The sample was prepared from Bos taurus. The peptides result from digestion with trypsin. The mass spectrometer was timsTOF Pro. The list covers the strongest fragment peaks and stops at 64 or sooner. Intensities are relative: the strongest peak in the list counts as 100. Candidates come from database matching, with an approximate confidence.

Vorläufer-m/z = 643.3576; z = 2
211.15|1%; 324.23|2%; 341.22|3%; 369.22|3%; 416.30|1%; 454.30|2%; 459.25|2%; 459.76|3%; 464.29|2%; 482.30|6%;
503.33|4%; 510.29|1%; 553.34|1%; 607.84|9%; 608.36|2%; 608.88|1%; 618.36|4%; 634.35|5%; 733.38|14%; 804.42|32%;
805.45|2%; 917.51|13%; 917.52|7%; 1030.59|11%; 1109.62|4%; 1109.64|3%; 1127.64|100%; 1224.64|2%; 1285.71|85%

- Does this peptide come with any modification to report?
  None.

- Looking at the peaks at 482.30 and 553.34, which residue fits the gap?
  Difference 71.04, in line with alanine (A) (residue mass 71.04).

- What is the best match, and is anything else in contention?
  {"ASPLLADDSKLR": "99%"}

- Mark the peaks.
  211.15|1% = ?; 324.23|2% = int. PLL; 341.22|3% = ?; 369.22|3% = ?; 416.30|1% = y3; 454.30|2% = a5; 459.25|2% = y8++; 459.76|3% = ?; 464.29|2% = b5-H2O; 482.30|6% = b5;
503.33|4% = y4; 510.29|1% = int. PLLAD; 553.34|1% = b6; 607.84|9% = y11++; 608.36|2% = ?; 608.88|1% = ?; 618.36|4% = y5; 634.35|5% = prec-H2O++; 733.38|14% = y6; 804.42|32% = y7;
805.45|2% = ?; 917.51|13% = y8; 917.52|7% = ?; 1030.59|11% = y9; 1109.62|4% = ?; 1109.64|3% = y10-H2O; 1127.64|100% = y10; 1224.64|2% = ?; 1285.71|85% = prec

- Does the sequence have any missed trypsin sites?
  1 (after K10).

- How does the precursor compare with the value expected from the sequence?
  Expected m/z 643.3592; deviation -2.4 ppm.

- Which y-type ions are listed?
  y3, y4, y5, y6, y7, y8, y9, y10 and y11.

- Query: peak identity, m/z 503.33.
  m/z 503.33 = y4; the last 4 residues (SKLR), charge 1+.